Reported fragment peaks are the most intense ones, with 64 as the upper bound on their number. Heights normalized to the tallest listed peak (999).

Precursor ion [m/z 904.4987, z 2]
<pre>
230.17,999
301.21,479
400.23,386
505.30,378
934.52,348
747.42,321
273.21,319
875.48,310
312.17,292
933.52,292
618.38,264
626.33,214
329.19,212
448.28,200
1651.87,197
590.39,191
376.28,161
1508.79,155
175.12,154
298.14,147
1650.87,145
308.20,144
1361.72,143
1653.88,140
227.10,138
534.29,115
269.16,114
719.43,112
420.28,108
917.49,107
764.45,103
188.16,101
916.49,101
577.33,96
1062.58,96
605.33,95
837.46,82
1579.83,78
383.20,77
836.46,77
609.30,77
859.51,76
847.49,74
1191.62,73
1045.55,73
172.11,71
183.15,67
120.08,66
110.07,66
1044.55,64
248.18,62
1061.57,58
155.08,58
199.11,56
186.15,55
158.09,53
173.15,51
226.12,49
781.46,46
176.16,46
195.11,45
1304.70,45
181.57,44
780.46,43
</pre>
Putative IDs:
* [TMT6plex]-AFGLEQPPLPEAPGR [0.99]
Formula: C80[13C]4H131N20[15N]O23
Calculated mass: 1806.9831 Da
Precursor mass error: -0.2 ppm
Bond coverage: 11 of 14
Source protein: NMDA receptor synaptonuclear signaling and neuronal migration factor (Nsmf, Q99NF2)
Protein positions: 183-197
Observed mass: 1806.983 Da
Peak annotations:
y1: 175.12
y3: 329.19
y4: 400.23
y6: 626.33
y8: 836.46
y9: 933.52
y10: 1061.57
b1: 301.21
b2: 448.28
b3: 505.30
b4: 618.38
b5: 747.42
b6: 875.48
y1-17: 158.09
y3-17: 312.17
y4-17: 383.20
y6-17: 609.30
y9-17: 916.49
y10-17: 1044.55
a1: 273.21
a2: 420.28
a4: 590.39
a5: 719.43
a6: 847.49
internal-PG: 155.08
internal-PP: 195.11
internal-PE-28: 199.11
internal-QP: 226.12
internal-PE: 227.10
internal-PEA: 298.14
internal-PPL: 308.20
internal-PPLPE: 534.29
internal-PPLPEA: 605.33
immonium F: 120.08
cleaved tag: 230.17
y8 isotope: 837.46
y9-17 isotope: 917.49
y10-17 isotope: 1045.55

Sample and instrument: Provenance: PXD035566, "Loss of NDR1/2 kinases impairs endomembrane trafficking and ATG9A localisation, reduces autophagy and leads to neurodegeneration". Sample source (organism): Mus musculus. Digestion of the proteins employed trypsin. Mass spectrometer Orbitrap Eclipse, fragmentation HCD.